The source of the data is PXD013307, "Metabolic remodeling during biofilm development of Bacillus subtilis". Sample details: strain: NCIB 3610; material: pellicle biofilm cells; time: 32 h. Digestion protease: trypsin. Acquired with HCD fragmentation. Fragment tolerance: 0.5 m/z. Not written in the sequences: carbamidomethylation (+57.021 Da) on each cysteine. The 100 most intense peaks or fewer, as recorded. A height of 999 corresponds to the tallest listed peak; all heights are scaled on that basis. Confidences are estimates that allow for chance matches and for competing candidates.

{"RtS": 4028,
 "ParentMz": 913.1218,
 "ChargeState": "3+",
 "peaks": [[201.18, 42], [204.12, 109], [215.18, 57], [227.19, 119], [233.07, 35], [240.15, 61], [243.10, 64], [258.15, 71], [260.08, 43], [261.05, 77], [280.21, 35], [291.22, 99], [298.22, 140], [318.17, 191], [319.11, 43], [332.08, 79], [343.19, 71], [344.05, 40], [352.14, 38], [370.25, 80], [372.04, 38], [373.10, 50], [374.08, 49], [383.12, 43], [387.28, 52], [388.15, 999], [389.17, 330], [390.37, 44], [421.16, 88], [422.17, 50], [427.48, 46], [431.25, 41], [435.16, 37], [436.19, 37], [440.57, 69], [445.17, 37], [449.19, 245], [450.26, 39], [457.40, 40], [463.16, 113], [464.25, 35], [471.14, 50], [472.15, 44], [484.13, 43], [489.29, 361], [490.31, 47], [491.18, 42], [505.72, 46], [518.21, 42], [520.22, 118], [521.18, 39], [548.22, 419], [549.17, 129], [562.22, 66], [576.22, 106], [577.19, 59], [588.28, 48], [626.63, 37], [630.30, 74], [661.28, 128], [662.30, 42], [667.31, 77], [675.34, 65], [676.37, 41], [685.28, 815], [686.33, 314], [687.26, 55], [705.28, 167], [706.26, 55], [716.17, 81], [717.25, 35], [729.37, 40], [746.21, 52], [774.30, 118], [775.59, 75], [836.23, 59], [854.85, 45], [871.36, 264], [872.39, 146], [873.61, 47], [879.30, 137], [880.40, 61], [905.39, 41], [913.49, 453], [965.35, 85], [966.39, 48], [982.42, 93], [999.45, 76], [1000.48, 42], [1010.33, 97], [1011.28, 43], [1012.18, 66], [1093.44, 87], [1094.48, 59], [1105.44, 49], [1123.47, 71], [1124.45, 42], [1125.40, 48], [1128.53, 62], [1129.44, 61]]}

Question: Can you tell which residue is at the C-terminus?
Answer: K, that is, lysine.

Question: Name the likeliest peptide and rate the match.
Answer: LLPGYMVPAYMIEMEQWPVTPSGK, probability 0.99

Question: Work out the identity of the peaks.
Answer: 204.12 y2, 291.22 y3, 388.15 y4, 489.29 y5, 588.28 y6, 685.28 y7, 999.45 y9, 1128.53 y10, 227.19 b2, 774.30 b7, 1105.44 b10, 871.36 y8 or b8, 982.42 y17++ or y9-NH3, 389.17 y4 isotope, 490.31 y5 isotope, 686.33 y7 isotope, 1000.48 y9 isotope